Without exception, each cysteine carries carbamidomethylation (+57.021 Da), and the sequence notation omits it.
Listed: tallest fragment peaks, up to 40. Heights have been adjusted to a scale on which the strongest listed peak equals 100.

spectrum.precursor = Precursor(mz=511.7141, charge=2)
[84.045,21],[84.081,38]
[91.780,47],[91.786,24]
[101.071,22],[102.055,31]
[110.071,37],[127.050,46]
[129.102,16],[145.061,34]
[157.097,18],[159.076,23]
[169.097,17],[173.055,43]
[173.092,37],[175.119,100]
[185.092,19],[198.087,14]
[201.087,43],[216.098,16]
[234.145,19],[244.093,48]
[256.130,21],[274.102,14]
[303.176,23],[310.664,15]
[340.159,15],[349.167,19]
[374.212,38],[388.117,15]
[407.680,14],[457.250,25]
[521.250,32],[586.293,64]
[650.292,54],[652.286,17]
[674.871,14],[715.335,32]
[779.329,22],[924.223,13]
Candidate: GDAEEM[Oxidation]AQR [0.99]
Molecular formula: C38H63N13O18S
Monoisotopic mass: 1021.4135 Da
Bond coverage: 7 of 8
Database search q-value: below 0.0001
Species: Mus musculus
Order not shown by the fragments: G1-D2
Fragment annotation: immonium E-H2O at 84.045 | immonium Q at 101.071 | immonium E at 102.055 | a2+ at 145.061 | b2+ at 173.055 | y1+ at 175.119 | a3+ at 216.098 | b3+ at 244.093 | y2+ at 303.176 | y3+ at 374.212 | y4-CH4SO+ at 457.250 | y4+ at 521.250 | y5-CH4SO+ at 586.293 | y5+ at 650.292 | y6-CH4SO+ at 715.335 | y6+ at 779.329

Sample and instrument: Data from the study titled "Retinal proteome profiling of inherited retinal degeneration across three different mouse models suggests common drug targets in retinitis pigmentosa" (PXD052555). The sample was taken from Mus musculus. Sample details: material: retina; genotype: wild type; health: healthy; time: postnatal day 38; setting: dark rearing to postnatal day 28, then cyclic light rearing for 9 days; sex: male. Digestion protease: trypsin. The fragmentation method was HCD, and the measurements were made on Q Exactive.